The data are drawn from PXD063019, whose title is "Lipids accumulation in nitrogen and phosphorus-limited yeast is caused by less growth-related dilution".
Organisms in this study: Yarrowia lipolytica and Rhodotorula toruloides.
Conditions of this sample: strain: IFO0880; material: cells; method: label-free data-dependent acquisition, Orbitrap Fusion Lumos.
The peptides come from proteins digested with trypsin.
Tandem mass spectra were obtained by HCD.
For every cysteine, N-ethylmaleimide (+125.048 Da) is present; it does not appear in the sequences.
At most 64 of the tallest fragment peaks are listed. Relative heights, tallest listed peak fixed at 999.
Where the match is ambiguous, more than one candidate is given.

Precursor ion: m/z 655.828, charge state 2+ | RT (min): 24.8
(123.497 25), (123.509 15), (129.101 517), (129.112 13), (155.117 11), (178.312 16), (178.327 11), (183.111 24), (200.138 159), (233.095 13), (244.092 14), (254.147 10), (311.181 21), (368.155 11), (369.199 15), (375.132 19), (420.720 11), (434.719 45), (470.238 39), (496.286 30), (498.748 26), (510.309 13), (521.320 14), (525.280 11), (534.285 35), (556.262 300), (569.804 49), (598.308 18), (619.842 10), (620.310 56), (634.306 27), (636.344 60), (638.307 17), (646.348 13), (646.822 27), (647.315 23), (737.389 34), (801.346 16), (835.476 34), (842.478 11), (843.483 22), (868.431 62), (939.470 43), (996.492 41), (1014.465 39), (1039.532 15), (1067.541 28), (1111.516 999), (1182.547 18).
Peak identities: 375.132 = y2 | 1111.516 = y9 | 556.262 = y9²⁺ | 1182.547 = y10 | 200.138 = b2 | 183.111 = b2-NH3 | 646.822 = parent-H2O²⁺ | 647.315 = parent-NH3²⁺
Match: KALTGEAHKQC
Match confidence: 70%
Observed mass: 1309.641 Da